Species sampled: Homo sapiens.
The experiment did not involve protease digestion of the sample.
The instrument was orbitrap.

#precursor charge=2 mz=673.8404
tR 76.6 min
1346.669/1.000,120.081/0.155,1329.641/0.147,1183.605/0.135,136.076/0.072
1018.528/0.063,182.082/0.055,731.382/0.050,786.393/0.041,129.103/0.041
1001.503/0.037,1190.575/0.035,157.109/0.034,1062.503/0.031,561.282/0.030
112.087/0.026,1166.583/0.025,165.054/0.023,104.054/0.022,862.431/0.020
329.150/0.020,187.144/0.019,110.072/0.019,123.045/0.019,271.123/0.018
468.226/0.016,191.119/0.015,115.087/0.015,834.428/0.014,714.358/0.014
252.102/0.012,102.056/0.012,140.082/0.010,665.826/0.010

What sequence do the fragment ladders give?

Neutral mass 1345.666 Da (precursor m/z 673.8404, 2+).

y ions, from the C-terminus, starting at water plus a proton (19.018):
y1 182.082: +163.064 = Y
y2 329.150: +147.068 = F
y? 786.393: +457.243 = a gap, not read here
y? 1062.503: +276.110 = a gap (could be E + F, in either order)
y? 1190.575: +128.072 = Q
From the last y ion to the whole peptide (MH+): 156.10 = R

We read the b series from the N-terminus, starting from a proton (1.007):
b? 561.282: +560.275 = a gap, not read here
b? 731.382: +170.100 = a gap (could be A + V, or G + L/I, in either order)
b? 862.431: +131.049 = M
b? 1018.528: +156.097 = R
From the last b ion to the whole peptide (MH+, less water): 310.13 = a gap (could be F + Y, in either order)

Partial sequence: RQ<276.110><170.100>MRFY.

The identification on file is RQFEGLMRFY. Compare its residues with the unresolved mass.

276.110 Da is FE, whose residues add up to 276.111.
170.100 Da is GL, whose residues add up to 170.106.
Total: 1345.660 Da calculated, 1345.666 Da from the precursor.

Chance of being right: 0.99
Peak annotations: 1346.669 precursor, 120.081 imm. F, 136.076 imm. Y, 1018.528 b8, 182.082 y1, 731.382 b6, 786.393 y6, 1001.503 b8-NH3, 1190.575 y9, 1062.503 y8, 561.282 b4, 112.087 imm. R-NH3, 104.054 imm. M, 862.431 b7, 329.150 y2, 468.226 y3-NH3, 834.428 a7, 714.358 b6-NH3, 102.056 imm. E